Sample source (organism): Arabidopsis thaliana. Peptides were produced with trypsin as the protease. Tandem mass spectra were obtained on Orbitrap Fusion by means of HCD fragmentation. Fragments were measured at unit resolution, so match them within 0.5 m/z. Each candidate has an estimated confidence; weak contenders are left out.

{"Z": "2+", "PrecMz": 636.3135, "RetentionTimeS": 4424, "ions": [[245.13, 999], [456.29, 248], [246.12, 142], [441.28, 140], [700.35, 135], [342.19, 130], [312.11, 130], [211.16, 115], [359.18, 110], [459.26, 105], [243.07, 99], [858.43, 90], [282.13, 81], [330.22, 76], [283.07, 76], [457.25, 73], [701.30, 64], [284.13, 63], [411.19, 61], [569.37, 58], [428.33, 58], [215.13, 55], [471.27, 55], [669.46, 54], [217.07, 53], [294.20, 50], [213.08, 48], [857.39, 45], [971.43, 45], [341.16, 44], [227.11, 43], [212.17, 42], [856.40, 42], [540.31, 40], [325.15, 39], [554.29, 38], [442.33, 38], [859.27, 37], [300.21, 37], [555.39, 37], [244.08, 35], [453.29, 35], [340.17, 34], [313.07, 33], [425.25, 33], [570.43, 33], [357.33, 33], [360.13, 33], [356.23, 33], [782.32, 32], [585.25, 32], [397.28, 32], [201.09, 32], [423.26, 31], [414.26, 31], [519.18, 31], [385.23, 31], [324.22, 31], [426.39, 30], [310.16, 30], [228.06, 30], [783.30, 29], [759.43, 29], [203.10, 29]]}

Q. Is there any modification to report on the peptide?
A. No modifications to list.

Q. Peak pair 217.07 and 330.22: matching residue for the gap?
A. A gap of 113.15 fits leucine or isoleucine (L/I), residue mass 113.08.

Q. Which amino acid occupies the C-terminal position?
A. E, glutamate.

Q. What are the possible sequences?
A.
1. ESIELPLMNPE [secure]

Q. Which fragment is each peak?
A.
- 217.07: b2
- 227.11: y2-18
- 245.13: y2
- 312.11: b3-18
- 330.22: b3
- 341.16: y3-18
- 342.19: y3-17
- 359.18: y3
- 360.13: y3 13C
- 441.28: b4-18
- 442.33: b4-18 13C
- 459.26: b4
- 554.29: b5-18
- 585.25: y5-18
- 669.46: b6
- 700.35: y6
- 701.30: y6 13C

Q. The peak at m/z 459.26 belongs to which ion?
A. That's b4 at m/z 459.26, in other words the first 4 residues (ESIE), charge 1+.

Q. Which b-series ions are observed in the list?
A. b2, b3, b4 and b6.